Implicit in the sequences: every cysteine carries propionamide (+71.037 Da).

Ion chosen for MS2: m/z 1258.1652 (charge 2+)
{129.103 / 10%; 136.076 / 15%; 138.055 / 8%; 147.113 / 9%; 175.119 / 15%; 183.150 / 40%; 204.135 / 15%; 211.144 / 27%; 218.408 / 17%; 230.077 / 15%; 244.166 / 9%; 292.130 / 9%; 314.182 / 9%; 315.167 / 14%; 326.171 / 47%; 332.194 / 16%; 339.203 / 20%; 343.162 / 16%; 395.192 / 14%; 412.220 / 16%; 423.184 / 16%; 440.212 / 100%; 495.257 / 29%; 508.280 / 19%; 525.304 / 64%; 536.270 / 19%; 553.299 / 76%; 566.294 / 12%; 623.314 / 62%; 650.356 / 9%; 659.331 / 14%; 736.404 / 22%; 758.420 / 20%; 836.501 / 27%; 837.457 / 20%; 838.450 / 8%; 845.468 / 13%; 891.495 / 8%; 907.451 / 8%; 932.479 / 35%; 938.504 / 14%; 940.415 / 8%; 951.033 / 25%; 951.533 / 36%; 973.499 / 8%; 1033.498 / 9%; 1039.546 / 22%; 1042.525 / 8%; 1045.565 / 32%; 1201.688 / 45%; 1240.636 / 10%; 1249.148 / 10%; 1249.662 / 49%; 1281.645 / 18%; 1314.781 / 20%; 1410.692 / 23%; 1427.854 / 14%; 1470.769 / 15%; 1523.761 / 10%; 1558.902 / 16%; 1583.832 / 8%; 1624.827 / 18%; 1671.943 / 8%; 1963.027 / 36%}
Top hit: PIDNLPLQTIENQTTTLGAYQGK (very high)
Formula: C110H179N29O38 | Monoisotopic mass: 2514.2966 Da | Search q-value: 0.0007 | Stretches of unproven order: P1-I2, L7-Q8, N12-Q13
Assignments:
{129.103 / 10% y1-H2O; 136.076 / 15% imm. Y; 138.055 / 8% unknown; 147.113 / 9% y1; 175.119 / 15% unknown; 183.150 / 40% a2; 204.135 / 15% y2; 211.144 / 27% b2; 218.408 / 17% unknown; 230.077 / 15% internal-DN; 244.166 / 9% unknown; 292.130 / 9% internal-YQ; 314.182 / 9% y3-H2O; 315.167 / 14% y3-NH3; 326.171 / 47% b3; 332.194 / 16% y3; 339.203 / 20% internal-PLQ; 343.162 / 16% internal-IDN; 395.192 / 14% unknown; 412.220 / 16% a4; 423.184 / 16% b4-NH3; 440.212 / 100% b4; 495.257 / 29% y4; 508.280 / 19% unknown; 525.304 / 64% a5; 536.270 / 19% b5-NH3; 553.299 / 76% b5; 566.294 / 12% y5; 623.314 / 62% y6; 650.356 / 9% b6; 659.331 / 14% unknown; 736.404 / 22% y7; 758.420 / 20% unknown; 836.501 / 27% unknown; 837.457 / 20% y8; 838.450 / 8% unknown; 845.468 / 13% unknown; 891.495 / 8% b8; 907.451 / 8% unknown; 932.479 / 35% unknown; 938.504 / 14% y9; 940.415 / 8% unknown; 951.033 / 25% unknown; 951.533 / 36% unknown; 973.499 / 8% y18-NH3^2; 1033.498 / 9% unknown; 1039.546 / 22% y10; 1042.525 / 8% unknown; 1045.565 / 32% unknown; 1201.688 / 45% unknown; 1240.636 / 10% unknown; 1249.148 / 10% p-H2O^2; 1249.662 / 49% unknown; 1281.645 / 18% y12; 1314.781 / 20% unknown; 1410.692 / 23% y13; 1427.854 / 14% unknown; 1470.769 / 15% unknown; 1523.761 / 10% y14; 1558.902 / 16% unknown; 1583.832 / 8% unknown; 1624.827 / 18% y15; 1671.943 / 8% unknown; 1963.027 / 36% y18}

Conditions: Proteins were subjected to digestion with trypsin. Data acquired on Q Exactive.